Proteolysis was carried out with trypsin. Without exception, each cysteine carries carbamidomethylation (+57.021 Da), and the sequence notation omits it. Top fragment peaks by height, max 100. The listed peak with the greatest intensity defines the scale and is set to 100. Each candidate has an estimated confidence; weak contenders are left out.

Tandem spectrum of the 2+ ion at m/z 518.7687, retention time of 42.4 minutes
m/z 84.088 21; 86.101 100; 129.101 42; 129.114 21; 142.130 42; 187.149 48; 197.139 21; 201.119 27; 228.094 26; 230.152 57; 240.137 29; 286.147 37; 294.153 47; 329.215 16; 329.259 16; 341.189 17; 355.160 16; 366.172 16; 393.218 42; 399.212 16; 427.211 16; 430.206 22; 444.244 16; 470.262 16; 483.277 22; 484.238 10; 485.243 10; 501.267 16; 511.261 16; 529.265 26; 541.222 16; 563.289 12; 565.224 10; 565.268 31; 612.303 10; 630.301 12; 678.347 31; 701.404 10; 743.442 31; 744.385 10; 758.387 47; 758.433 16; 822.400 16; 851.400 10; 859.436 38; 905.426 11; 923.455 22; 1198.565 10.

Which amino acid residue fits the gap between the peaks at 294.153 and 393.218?
They sit 99.065 apart, and that matches valine (V) (residue mass 99.068).

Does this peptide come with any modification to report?
Yes, specifically oxidation on M9.

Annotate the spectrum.
y2	294.15
y3	393.22
y5	565.27
y6	678.35
y8	822.40
y9	923.46
y1-H2O	129.10
y2-CH4SO	230.15
y4-CH4SO	444.24
y5-CH4SO	501.27
y9-H2O	905.43

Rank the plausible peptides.
LTGSLGDVM[Oxidation]K - almost certain

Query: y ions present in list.
y2, y3, y5, y6, y8 and y9.

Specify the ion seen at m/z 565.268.
The ion at m/z 565.268 is y5, corresponding to the last 5 residues (GDVMK), charge 1+.